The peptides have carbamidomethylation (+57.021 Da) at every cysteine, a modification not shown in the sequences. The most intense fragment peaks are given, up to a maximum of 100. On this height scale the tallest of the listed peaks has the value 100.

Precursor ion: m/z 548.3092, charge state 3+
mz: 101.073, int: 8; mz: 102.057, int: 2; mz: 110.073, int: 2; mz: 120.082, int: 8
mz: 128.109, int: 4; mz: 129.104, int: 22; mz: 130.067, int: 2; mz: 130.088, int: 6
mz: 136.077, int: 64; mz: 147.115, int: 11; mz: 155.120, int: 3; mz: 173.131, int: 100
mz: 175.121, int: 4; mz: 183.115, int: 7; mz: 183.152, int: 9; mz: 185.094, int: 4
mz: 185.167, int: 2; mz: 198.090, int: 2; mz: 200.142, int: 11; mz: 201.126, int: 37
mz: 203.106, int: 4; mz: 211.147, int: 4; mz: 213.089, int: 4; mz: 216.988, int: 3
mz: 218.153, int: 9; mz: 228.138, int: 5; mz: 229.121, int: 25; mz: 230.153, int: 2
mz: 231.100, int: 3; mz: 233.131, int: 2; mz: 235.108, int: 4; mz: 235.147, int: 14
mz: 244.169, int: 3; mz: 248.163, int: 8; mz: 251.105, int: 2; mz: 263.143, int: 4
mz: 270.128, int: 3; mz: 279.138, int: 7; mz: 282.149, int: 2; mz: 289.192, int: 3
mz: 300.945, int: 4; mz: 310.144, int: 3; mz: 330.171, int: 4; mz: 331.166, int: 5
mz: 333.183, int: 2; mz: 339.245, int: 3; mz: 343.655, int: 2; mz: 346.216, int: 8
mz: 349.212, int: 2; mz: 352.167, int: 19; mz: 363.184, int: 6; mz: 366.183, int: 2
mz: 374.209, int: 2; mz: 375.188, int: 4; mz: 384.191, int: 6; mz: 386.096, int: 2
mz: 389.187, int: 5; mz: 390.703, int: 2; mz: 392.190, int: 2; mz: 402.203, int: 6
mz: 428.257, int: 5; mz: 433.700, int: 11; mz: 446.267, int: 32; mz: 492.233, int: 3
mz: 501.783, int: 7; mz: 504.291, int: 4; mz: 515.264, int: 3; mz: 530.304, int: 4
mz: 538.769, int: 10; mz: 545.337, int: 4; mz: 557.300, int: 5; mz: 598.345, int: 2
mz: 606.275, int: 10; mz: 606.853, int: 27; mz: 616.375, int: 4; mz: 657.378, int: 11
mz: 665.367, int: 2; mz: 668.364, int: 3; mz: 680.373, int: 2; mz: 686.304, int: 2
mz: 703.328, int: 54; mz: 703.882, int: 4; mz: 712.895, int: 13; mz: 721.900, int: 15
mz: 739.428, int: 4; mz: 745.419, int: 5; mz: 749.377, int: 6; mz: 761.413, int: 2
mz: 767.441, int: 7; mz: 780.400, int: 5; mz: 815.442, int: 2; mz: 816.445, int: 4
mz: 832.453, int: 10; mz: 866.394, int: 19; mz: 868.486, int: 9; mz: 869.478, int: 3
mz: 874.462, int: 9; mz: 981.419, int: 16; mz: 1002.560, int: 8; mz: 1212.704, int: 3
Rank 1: TVETPIKEEAVPTTK
Confidence: confident
Modified residues: none
Molecular formula: C72H123N17O26
Error: +14.1 ppm
Bond coverage: 12 of 14
Fragment matches: imm E = 102.06, y1-H2O = 129.10, y1-NH3 = 130.09, y1 = 147.12, a2 = 173.13, b2-H2O = 183.12, b2 = 201.13, y2-H2O = 230.15, y2 = 248.16, b3 = 330.17, int PIK = 339.25, y3 = 349.21, y4-H2O = 428.26, y4 = 446.27, y9(2+) = 501.78, y5 = 545.34, y11-NH3(2+) = 598.35, y11(2+) = 606.85, y6 = 616.38, y12(2+) = 657.38, y13-H2O(2+) = 712.90, y13(2+) = 721.90, y7 = 745.42, y8 = 874.46, y9 = 1002.56, y11 = 1212.70

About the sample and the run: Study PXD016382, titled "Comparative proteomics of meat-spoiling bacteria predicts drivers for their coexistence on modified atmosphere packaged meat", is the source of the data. Sample conditions: material: bacterial cells; medium: meat simulation medium; time: exponential growth phase. Digestion protease: trypsin. Instrument: Q Exactive HF-X (fragmentation by HCD).